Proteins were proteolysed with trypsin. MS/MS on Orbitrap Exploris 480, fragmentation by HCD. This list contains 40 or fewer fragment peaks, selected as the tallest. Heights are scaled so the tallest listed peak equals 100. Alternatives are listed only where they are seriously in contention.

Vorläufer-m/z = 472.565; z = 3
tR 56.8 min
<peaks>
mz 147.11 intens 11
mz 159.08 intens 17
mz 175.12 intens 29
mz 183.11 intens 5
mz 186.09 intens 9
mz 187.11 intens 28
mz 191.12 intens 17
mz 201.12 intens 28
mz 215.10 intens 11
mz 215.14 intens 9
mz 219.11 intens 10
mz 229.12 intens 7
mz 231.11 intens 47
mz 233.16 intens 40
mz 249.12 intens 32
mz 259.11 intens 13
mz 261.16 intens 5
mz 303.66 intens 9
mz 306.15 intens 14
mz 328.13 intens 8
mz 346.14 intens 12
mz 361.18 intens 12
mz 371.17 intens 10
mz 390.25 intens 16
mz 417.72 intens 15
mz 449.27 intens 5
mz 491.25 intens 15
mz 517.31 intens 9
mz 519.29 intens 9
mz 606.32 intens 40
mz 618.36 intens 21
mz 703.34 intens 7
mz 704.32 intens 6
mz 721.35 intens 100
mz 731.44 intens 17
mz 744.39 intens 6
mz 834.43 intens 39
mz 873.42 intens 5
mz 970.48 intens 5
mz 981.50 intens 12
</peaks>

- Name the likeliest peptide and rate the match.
  EFSAFIDSESKR (high, 99%)

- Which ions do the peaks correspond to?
  y6 = 721.35, int FI-CO = 233.16, y5 = 606.32, y7 = 834.43, a2 = 249.12, y1 = 175.12, int ID-CO = 201.12, int AF-CO = 191.12, int SA = 159.08, y3 = 390.25, y8 2+ = 491.25, y7 2+ = 417.72, int FSA = 306.15, b2-H2O = 259.11, y8 = 981.50, b3-H2O = 346.14, y6 2+ = 361.18, int AF = 219.11, y4 = 519.29, y5 2+ = 303.66, y6-H2O = 703.34, int ID = 229.12, y6-NH3 = 704.32, int FI = 261.16